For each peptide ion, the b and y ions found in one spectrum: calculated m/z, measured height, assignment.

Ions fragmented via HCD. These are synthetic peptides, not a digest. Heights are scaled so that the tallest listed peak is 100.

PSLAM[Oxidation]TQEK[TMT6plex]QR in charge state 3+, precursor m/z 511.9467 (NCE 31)
175.119 6 y1
185.092 24 b2
298.176 7 b3
330.721 4 y3^2
369.213 4 b4
395.243 2 y4^2
459.272 4 y5^2
509.796 13 y6^2
516.249 1 b5
583.313 19 y7^2
618.832 50 y8^2
660.435 1 y3
675.374 53 y9^2
680.361 1 b10^2
718.890 100 y10^2

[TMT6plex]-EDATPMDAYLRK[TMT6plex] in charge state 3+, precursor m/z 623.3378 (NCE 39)
323.234 3 y3^2
359.213 19 b1
376.276 37 y1
404.766 3 y4^2
440.284 100 y5^2
474.240 49 b2
497.798 2 y6^2
545.277 28 b3
611.844 16 y8^2
646.325 60 b4
662.368 4 y9^2
697.887 11 y10^2
746.869 2 b11^2
755.400 4 y11^2
808.524 2 y4
874.418 3 b6
879.561 7 y5
989.445 19 b7
994.588 2 y6
1060.482 5 b8
1222.682 9 y8

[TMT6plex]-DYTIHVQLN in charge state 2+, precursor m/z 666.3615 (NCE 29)
133.061 8 y1
246.145 5 y2
345.197 3 b1
374.203 7 y3
430.229 90 b5^2
473.272 2 y4
479.763 40 b6^2
508.260 2 b2
543.793 100 b7^2
600.335 27 b8^2
609.308 9 b3
610.331 5 y5
722.392 29 b4
859.451 16 b5
958.520 8 b6

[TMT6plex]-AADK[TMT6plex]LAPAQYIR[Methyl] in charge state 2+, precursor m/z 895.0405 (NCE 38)
189.135 96 y1
301.207 36 b1
302.219 11 y2
372.244 17 b2
465.282 5 y3
487.271 83 b3
514.829 48 b6^2
598.874 33 b8^2
651.908 100 y9^2
662.903 86 b9^2
709.422 9 y10^2
744.435 75 b10^2
744.940 45 y11^2
761.430 39 y6
800.977 23 b11^2
832.468 32 y7
844.529 31 b4
945.552 18 y8
957.613 30 b5
1028.651 43 b6
1196.740 5 b8
1302.810 32 y9
1324.799 9 b9
1417.836 7 y10
1487.862 7 b10
1488.874 13 y11
1600.946 7 b11

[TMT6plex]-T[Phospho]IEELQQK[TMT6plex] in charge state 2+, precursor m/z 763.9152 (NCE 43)
376.276 100 y1
411.184 20 b1
504.334 65 y2
632.393 42 y3
745.477 32 y4
782.353 6 b4
874.520 14 y5
1003.562 17 y6
1116.646 17 y7

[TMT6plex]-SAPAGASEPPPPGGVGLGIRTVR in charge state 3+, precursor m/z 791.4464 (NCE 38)
175.119 24 y1
274.187 3 y2
317.202 23 b1
351.224 1 y6^2
375.235 4 y3
388.239 48 b2
436.277 2 y8^2
485.811 1 y9^2
514.322 2 y10^2
542.833 1 y11^2
556.329 17 b4
591.359 11 y12^2
613.351 27 b5
639.886 51 y13^2
684.388 34 b6
688.412 55 y14^2
701.442 2 y6
736.938 100 y15^2
771.420 25 b7
801.460 2 y16^2
844.976 2 y17^2
871.547 2 y8
880.494 1 y18^2
900.462 81 b8
909.005 2 y19^2
944.524 2 y20^2
993.050 14 y21^2
997.515 3 b9
1027.637 1 y10
1028.568 3 y22^2
1050.076 1 b21^2
1084.659 2 y11
1099.610 2 b22^2
1181.711 12 y12
1278.764 17 y13
1375.817 8 y14
1472.870 3 y15

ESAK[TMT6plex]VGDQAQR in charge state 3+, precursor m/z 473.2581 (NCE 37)
175.119 49 y1
217.082 4 b2
303.178 9 y2
372.726 4 b5^2
374.215 15 y3
387.199 6 y7^2
502.273 46 y4
565.828 11 y8^2
601.346 11 y9^2
617.300 18 y5
644.862 7 y10^2
645.377 22 b4
674.322 100 y6
773.390 31 y7

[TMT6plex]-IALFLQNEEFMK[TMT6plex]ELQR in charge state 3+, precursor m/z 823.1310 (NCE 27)
175.119 74 y1
303.178 10 y2
343.254 100 b1
414.291 54 b2
416.262 51 y3
527.375 50 b3
545.304 14 y4
590.839 69 y7^2
655.360 44 y8^2
674.444 47 b4
776.903 26 y10^2
787.528 33 b5
840.932 19 y11^2
897.474 21 y12^2
915.586 21 b6
962.044 24 b12^2
971.009 29 y13^2
1026.566 46 b13^2
1027.551 50 y14^2
1063.069 99 y15^2
1083.108 15 b14^2
1147.137 26 b15^2
1158.672 14 b8
1287.715 11 b9

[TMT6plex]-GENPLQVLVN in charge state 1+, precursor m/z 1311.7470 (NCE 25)
416.234 7 b2
530.277 22 b3
627.330 4 b4
740.414 23 b5
782.477 6 y7
868.473 47 b6
896.520 1 y8
967.541 85 b7
1080.625 65 b8
1179.693 100 b9

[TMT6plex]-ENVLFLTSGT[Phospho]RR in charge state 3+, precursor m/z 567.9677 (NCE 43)
166.114 7 y2^2
175.119 53 y1
331.220 7 y2
359.213 13 b1
473.256 71 b2
572.324 100 b3
656.288 1 y5
685.408 58 b4
832.477 20 b5
945.561 2 b6

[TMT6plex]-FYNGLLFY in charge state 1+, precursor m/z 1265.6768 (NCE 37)
329.150 2 y2
377.239 63 b1
540.302 31 b2
654.345 52 b3
711.366 100 b4
824.450 61 b5
937.534 19 b6
1084.603 2 b7